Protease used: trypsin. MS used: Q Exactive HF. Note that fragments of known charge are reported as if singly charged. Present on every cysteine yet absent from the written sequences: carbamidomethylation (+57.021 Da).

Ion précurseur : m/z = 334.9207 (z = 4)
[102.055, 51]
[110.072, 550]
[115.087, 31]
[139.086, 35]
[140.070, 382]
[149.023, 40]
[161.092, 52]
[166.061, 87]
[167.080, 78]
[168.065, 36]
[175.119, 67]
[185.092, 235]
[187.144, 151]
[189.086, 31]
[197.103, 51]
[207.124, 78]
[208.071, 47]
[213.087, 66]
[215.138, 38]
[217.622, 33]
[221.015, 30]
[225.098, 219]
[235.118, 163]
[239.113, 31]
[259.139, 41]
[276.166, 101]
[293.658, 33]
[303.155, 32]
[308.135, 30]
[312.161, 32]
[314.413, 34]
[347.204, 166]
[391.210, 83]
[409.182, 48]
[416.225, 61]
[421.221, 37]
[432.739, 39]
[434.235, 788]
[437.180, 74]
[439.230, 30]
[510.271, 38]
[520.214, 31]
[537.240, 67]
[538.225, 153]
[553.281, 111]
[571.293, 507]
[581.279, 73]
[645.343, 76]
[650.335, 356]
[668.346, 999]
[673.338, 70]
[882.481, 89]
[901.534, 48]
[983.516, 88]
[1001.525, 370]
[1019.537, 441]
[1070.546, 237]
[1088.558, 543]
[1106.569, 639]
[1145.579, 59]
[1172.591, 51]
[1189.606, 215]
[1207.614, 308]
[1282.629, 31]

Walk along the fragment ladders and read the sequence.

The neutral mass is 1335.654 Da for the 4+ precursor at m/z 334.9207.

Series: y; read from: C-terminus; start: water plus a proton (19.018):
y1 175.119: +156.101 = R
y2 276.166: +101.047 = T
y3 347.204: +71.038 = A
y4 434.235: +87.031 = S
y5 571.293: +137.058 = H
y6 668.346: +97.053 = P
y8 882.481: +214.135 = possibly L/I + T
y9 1019.537: +137.056 = H
y10 1106.569: +87.032 = S
y11 1207.614: +101.045 = T
Beyond the last y ion, up to the whole peptide (MH+): 129.05 = E

So far the sequence reads ETSH[214.135]PHSATR, with masses in place of the unread parts.

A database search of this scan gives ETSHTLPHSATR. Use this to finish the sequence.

214.135: TL, 214.132 by calculation
The whole peptide comes to 1335.653 Da, against 1335.654 measured.

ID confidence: 99%
Fragment matches: 668.35 -> y(6), 434.24 -> y(4), 1106.57 -> y(10), 110.07 -> H immonium, 1088.56 -> y(10)-H2O, 571.29 -> y(5), 1019.54 -> y(9), 1001.53 -> y(9)-H2O, 650.34 -> y(6)-H2O, 1207.61 -> y(11), 225.10 -> SH internal, 1189.61 -> y(11)-H2O, 347.20 -> y(3), 235.12 -> PH internal, 538.23 -> b(5)-H2O, 187.14 -> TL-CO internal, 553.28 -> y(5)-H2O, 276.17 -> y(2), 882.48 -> y(8), 207.12 -> PH-CO internal, 437.18 -> b(4)-H2O, 175.12 -> y(1), 213.09 -> b(2)-H2O, 416.23 -> y(4)-H2O, 161.09 -> TS-CO internal, 197.10 -> SH-CO internal, 102.06 -> a(1), 259.14 -> y(2)-NH3, 432.74 -> y(8)-H2O++, 510.27 -> y(9)++, 215.14 -> TL internal, 217.62 -> y(4)++, 239.11 -> HT internal, 189.09 -> TS internal, 439.23 -> SHTL internal